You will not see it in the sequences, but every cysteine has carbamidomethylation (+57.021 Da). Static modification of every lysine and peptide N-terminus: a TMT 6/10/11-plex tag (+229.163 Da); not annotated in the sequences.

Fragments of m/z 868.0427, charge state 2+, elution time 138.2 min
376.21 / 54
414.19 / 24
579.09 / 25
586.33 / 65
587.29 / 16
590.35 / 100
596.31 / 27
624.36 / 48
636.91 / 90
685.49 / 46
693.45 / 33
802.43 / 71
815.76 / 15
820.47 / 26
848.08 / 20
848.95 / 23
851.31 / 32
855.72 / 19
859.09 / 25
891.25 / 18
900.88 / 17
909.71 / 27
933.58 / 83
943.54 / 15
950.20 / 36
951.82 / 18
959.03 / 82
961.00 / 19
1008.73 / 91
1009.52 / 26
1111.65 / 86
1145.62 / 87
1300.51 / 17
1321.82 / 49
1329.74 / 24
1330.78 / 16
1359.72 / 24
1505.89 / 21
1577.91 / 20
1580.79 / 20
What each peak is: y1 (376.21), b2 (414.19), y3 (590.35), a4 (596.31), b4 (624.36), a5 (693.45), y5 (802.43), b6 (820.47), prec-H2O++ (859.09), b7 (933.58), y8 (1111.65), b9 (1145.62), y10 (1321.82), b11 (1359.72)
First choice: PSPLPVIPDTIK (0.99)
Modified residues: only the fixed ones | Formula: C76[13C]8H141N15[15N]2O21 | Precursor mass error: +0.7 ppm | Share of listed intensity explained: 47% | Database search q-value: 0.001 | Protein: E3 ubiquitin-protein ligase HUWE1 (HUWE1, Q7Z6Z7) | Taxon: Homo sapiens | Observed mass: 1734.071 Da

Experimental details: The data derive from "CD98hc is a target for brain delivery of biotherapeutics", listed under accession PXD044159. Species of origin: Homo sapiens. Brain capillaries lysed in DDM buffer, sonicated, reduced/alkylated, TCA-precipitated, LysC/trypsin digested, TMT 10-plex labelled, pooled, high-pH reversed-phase fractionated into 8 fractions; LC-MS2/MS3 on Orbitrap Fusion. Proteins were subjected to digestion with trypsin. Mass spectrometer: Orbitrap Fusion. Fragmentation method: CID. The fragment scans are low resolution (about ±0.5 m/z).